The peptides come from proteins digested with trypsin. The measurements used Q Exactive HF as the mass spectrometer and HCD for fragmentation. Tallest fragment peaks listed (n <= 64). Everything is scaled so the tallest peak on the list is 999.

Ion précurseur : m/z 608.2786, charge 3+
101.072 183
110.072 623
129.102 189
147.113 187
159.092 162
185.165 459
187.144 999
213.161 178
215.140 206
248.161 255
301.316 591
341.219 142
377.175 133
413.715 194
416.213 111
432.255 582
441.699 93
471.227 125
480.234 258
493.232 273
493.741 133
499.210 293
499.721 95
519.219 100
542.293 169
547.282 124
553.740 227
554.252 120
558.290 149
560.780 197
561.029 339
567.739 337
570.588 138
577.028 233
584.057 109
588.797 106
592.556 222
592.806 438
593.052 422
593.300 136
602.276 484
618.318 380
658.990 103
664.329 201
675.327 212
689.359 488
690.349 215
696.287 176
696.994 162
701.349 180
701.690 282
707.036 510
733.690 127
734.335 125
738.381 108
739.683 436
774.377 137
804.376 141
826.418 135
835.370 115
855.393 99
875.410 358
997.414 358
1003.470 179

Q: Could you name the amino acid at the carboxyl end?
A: Leucine or isoleucine (L/I)

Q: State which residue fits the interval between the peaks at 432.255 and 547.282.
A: The spacing of 115.027 matches aspartate (D), whose residue mass is 115.027.

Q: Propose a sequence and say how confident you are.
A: RDAHWSEDHAADSRGL
Posterior probability: 99%
Close rivals: none

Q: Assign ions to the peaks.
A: 432.255 [y4+] | 547.282 [y5+] | 618.318 [y6+] | 689.359 [y7+] | 826.418 [y8+] | 413.715 [y8++] | 471.227 [y9++] | 480.234 [b4+] | 377.175 [b6++] | 441.699 [b7++] | 997.414 [b8+] | 499.210 [b8++] | 567.739 [b9++] | 696.287 [b12++] | 602.276 [parent-H2O+++] | 110.072 [imm(H)] | 159.092 [imm(W)]
Looks chimeric with: IVQAEGEAEAAK, 2+, precursor 608.31. Ions: 147.113 [y1+] | 213.161 [b2+] | 341.219 [b3+] | 675.327 [y7+] | 804.376 [y8+] | 875.410 [y9+] | 1003.470 [y10+]